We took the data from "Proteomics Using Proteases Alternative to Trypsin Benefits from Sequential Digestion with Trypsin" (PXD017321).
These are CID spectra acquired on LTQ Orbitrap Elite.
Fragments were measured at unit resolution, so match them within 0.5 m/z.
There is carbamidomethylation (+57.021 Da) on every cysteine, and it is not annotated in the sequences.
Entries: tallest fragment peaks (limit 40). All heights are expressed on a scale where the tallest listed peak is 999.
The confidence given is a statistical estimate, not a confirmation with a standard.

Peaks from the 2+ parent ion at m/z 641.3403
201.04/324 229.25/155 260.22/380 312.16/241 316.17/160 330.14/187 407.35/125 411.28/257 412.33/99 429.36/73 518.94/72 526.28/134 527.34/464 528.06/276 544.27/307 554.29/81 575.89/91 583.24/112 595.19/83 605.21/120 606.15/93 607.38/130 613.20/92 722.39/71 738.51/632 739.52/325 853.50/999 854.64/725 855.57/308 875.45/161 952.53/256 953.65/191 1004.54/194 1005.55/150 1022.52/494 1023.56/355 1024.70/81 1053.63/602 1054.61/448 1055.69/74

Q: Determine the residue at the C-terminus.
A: L/I (leucine or isoleucine).

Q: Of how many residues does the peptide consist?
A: 11 residues.

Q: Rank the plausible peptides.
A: DITVDPSFFKL (confidence 0.99)

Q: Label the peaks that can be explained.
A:
853.50 → y7
738.51 → y6
1053.63 → y9
1022.52 → b9
527.34 → y9^2
1054.61 → y9 iso1
260.22 → y2
1023.56 → b9 iso1
739.52 → y6 iso1
201.04 → a2
544.27 → b5
411.28 → b4-18
952.53 → y8
312.16 → b3-18
1004.54 → b9-18
953.65 → y8 iso1
330.14 → b3
875.45 → b8
229.25 → b2
1005.55 → b9-18 iso1
526.28 → b5-18
407.35 → y3
412.33 → b4-18 iso1
575.89 → b10^2
554.29 → y4
429.36 → b4

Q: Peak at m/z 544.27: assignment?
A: m/z 544.27 is b5: the first 5 residues (DITVD), charge 1+.